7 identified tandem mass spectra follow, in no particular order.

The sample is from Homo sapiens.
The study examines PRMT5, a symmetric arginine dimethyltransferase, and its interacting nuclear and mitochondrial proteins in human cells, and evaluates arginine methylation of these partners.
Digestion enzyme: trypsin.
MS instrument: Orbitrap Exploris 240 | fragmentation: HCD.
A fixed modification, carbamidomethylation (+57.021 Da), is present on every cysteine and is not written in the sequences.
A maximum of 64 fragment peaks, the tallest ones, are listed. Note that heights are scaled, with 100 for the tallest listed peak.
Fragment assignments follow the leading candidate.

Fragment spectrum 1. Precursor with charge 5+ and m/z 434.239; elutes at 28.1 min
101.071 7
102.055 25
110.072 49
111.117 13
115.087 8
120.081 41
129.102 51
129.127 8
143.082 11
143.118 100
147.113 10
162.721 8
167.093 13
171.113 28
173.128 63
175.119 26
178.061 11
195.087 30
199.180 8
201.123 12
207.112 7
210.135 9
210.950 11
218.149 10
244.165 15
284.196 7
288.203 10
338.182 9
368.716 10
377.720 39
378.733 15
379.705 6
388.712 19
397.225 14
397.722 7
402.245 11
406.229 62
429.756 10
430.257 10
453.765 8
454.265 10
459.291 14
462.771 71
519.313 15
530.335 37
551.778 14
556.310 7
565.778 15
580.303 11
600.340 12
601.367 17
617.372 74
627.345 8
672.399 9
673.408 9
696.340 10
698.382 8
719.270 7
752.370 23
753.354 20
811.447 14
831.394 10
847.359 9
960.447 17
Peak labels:
* 143.118 = a2
* 617.372 = y5
* 462.771 = y8++
* 406.229 = y7++
* 110.072 = imm(H)
* 377.720 = y6++
* 530.335 = y4
* 195.087 = int GH
* 171.113 = b2
* 175.119 = y1
* 102.055 = imm(E)
* 519.313 = y9++
* 565.778 = b10++
* 397.225 = y7-H2O++
* 811.447 = y7
* 167.093 = int GH-CO
* 600.340 = y5-NH3
* 402.245 = y3
* 288.203 = y2
* 368.716 = y6-H2O++
* 453.765 = y8-H2O++
* 284.196 = b3
Proposed peptide: GILKKGDECELLGHSKNIR
Confidence: secure, 99%
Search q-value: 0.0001
Taxon: Homo sapiens

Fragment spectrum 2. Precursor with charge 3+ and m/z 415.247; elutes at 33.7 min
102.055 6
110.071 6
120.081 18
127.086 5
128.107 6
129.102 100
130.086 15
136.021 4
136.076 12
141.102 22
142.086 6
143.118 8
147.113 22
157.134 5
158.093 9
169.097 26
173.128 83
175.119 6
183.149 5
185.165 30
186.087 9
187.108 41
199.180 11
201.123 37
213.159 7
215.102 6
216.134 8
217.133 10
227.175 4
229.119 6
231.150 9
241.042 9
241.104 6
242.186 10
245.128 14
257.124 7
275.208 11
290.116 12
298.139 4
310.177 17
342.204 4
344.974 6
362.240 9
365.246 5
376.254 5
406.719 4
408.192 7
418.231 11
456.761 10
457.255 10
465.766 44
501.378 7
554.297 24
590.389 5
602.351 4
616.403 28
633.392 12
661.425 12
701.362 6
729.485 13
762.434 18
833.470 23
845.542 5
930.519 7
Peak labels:
* 129.102 = y1-H2O
* 173.128 = a2
* 465.766 = y9++
* 201.123 = b2
* 833.470 = y8
* 147.113 = y1
* 762.434 = y7
* 130.086 = y1-NH3
* 633.392 = y6
* 275.208 = y2
* 456.761 = y9-H2O++
* 457.255 = y9-NH3++
* 362.240 = y3
* 930.519 = y9
* 102.055 = imm(E)
* 298.139 = int PAE
Proposed peptide: SLIPAEGTLSKK
Confidence: secure, 99%
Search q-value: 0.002
Taxon: Homo sapiens

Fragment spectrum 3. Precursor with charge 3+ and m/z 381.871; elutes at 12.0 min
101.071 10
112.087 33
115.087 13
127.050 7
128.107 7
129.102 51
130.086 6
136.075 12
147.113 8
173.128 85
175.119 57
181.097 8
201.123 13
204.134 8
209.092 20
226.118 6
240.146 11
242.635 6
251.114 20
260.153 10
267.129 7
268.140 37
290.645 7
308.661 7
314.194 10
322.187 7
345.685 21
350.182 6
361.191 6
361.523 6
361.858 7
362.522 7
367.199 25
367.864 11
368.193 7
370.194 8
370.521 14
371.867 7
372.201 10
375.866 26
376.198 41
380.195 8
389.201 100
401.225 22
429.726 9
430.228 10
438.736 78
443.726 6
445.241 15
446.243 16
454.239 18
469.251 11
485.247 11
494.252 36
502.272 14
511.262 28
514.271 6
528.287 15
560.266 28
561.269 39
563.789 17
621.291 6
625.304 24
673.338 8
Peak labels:
* 389.201 = y7++
* 438.736 = y8++
* 175.119 = y1
* 376.198 = p-NH3+++
* 268.140 = b2
* 112.087 = imm(R-NH3)
* 511.262 = b5
* 375.866 = p-H2O+++
* 625.304 = b6
* 401.225 = y3-NH3
* 345.685 = y6++
* 251.114 = b2-NH3
* 454.239 = b4
* 502.272 = y4-NH3
* 240.146 = a2
* 485.247 = b9++
* 101.071 = imm(Q)
* 260.153 = y4++
* 314.194 = y2-NH3
* 429.726 = y8-H2O++
* 673.338 = y6-NH3
* 380.195 = y7-H2O++
* 308.661 = y5-NH3++
* 350.182 = b3-NH3
Proposed peptide: (pyro)-QRVSGNTSRR
Confidence: secure, 99%
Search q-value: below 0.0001
Taxon: Homo sapiens

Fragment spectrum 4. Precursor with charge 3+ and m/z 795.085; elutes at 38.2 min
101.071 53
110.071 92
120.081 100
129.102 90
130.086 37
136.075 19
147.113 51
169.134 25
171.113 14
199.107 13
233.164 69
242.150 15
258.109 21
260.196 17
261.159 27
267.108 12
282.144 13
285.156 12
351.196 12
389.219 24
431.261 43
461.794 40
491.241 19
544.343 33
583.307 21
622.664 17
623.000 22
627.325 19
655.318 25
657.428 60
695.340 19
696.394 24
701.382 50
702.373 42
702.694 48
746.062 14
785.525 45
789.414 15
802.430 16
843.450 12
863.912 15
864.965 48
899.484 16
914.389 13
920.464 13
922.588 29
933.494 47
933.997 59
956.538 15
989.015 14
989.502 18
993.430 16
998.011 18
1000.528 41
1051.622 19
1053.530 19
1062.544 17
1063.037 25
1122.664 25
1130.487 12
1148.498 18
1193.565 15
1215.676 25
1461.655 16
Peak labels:
* 120.081 = imm(F)
* 110.071 = imm(H)
* 129.102 = y1-H2O
* 233.164 = a2
* 657.428 = y6
* 933.997 = y17++ M+1
* 101.071 = imm(Q)
* 147.113 = y1
* 864.965 = y16++
* 933.494 = y17++
* 785.525 = y7
* 431.261 = y4
* 461.794 = y8++
* 130.086 = y1-NH3
* 544.343 = y5
* 922.588 = y8
* 261.159 = b2
* 1122.664 = y10
* 655.318 = b5
* 389.219 = b3
* 258.109 = int QE
* 1053.530 = b19-H2O++
* 627.325 = a5
* 1051.622 = y9
* 1148.498 = b10
* 989.502 = y18-NH3++
* 998.011 = y18++
* 260.196 = y2
* 1461.655 = b13
* 863.912 = b15++
* 789.414 = p-NH3+++
* 242.150 = int LQ
* 746.062 = y20+++
* 171.113 = int LG
* 989.015 = y18-H2O++
* 285.156 = int LGN
* 1130.487 = b10-H2O
* 267.108 = int EH
Proposed peptide: FLQEHGSDSFLAEHKLLGNIK
Confidence: secure, 99%
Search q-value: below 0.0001
Taxon: Homo sapiens

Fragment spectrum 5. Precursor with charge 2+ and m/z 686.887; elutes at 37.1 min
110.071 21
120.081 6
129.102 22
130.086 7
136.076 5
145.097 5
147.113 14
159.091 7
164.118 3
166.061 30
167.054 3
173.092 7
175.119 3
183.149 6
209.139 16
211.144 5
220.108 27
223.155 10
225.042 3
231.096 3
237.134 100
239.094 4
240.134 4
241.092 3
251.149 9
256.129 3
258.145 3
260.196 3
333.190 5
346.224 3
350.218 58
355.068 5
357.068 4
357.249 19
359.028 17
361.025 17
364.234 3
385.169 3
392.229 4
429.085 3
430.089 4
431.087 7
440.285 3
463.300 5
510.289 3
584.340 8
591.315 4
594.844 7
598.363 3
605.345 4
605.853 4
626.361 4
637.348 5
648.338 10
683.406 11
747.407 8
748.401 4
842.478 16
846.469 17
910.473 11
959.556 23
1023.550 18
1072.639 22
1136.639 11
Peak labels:
* 237.134 = b2
* 350.218 = b3
* 959.556 = y9-CH4SO
* 1072.639 = y10-CH4SO
* 129.102 = y1-H2O
* 110.071 = imm(H)
* 357.249 = y3
* 1023.550 = y9
* 846.469 = y8-CH4SO
* 209.139 = a2
* 147.113 = y1
* 1136.639 = y10
* 683.406 = y7-CH4SO
* 910.473 = y8
* 648.338 = y6
* 223.155 = int HI-CO
* 251.149 = int HI
* 584.340 = y6-CH4SO
* 747.407 = y7
* 130.086 = y1-NH3
* 183.149 = int PL-CO
* 463.300 = b4
* 136.076 = imm(Y)
* 637.348 = y11++
* 211.144 = int PL
* 626.361 = b5
* 591.315 = y5
* 440.285 = y4-CH4SO
* 364.234 = int HIL
* 260.196 = y2
Proposed peptide: VHILYVGSM(ox)PLK
Confidence: secure, 99%
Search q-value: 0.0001
Taxon: Homo sapiens

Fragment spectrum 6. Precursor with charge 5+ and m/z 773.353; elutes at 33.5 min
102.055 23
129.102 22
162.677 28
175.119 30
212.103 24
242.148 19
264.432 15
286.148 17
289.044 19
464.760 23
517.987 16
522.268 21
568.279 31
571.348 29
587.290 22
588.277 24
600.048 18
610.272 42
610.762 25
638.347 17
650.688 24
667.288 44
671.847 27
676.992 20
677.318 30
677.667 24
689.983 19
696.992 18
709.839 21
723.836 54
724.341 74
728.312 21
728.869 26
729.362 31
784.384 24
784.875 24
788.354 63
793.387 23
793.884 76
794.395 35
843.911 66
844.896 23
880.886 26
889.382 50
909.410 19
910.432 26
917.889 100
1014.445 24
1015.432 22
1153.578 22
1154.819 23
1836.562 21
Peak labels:
* 917.889 = b17++
* 724.341 = b13++ M+1
* 843.911 = y14++
* 788.354 = b14++
* 723.836 = b13++
* 889.382 = b16++
* 667.288 = b12++
* 610.272 = b10++
* 175.119 = y1
* 671.847 = y11++
* 728.869 = y12++
* 880.886 = b16-NH3++
* 1014.445 = b19-H2O++
* 784.875 = y13-NH3++
* 784.384 = y13-H2O++
* 212.103 = int PN
* 464.760 = y7++
* 102.055 = imm(E)
* 793.387 = y13++
* 522.268 = y8++
* 676.992 = y17+++
Proposed peptide: RTDEDRTVMDGGLESDGPNMTENGLEDESRPQRR
Confidence: probable, 90%
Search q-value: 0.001
Taxon: Homo sapiens

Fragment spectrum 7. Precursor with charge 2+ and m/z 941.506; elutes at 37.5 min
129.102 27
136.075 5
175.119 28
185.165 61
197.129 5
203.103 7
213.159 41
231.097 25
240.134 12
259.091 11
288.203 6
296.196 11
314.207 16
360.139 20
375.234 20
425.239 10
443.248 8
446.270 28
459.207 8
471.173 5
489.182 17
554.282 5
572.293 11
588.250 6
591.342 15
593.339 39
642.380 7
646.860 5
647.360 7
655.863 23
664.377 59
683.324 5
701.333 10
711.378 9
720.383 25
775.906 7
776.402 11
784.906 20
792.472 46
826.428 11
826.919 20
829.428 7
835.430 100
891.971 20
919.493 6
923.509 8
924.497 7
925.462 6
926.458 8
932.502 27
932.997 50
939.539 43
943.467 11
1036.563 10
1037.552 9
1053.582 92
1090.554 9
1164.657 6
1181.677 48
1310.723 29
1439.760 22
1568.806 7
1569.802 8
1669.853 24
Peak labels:
* 835.430 = y14++
* 1053.582 = y9
* 185.165 = a2
* 664.377 = y6
* 932.997 = p-NH3++
* 1181.677 = y10
* 792.472 = y7
* 939.539 = y8
* 213.159 = b2
* 593.339 = y5
* 1310.723 = y11
* 175.119 = y1
* 446.270 = y4
* 932.502 = p-H2O++
* 231.097 = int TE
* 720.383 = y12++
* 1669.853 = y14
* 655.863 = y11++
* 1439.760 = y12
* 891.971 = y15++
* 784.906 = y13++
* 360.139 = int TEE
* 826.919 = y14-NH3++
* 375.234 = y3
* 489.182 = int TEEE
* 314.207 = b3
* 591.342 = y10++
* 943.467 = b8
* 259.091 = int EE
* 296.196 = b3-H2O
* 826.428 = y14-H2O++
* 776.402 = y13-H2O++ M+1
* 572.293 = b5
* 425.239 = b4-H2O
* 1036.563 = y9-NH3
* 701.333 = b6
* 711.378 = y12-H2O++
* 1569.802 = y13 M+1
* 443.248 = b4
* 775.906 = y13-H2O++
* 647.360 = y11-H2O++ M+1
* 1568.806 = y13
* 203.103 = int TE-CO
* 829.428 = b7
* 1164.657 = y10-NH3
* 288.203 = y2
* 925.462 = b8-H2O
* 646.860 = y11-H2O++
* 683.324 = b6-H2O
* 554.282 = b5-H2O
Proposed peptide: VITEEEKNFKAFASLR
Confidence: secure, 99%
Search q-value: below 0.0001
Taxon: Homo sapiens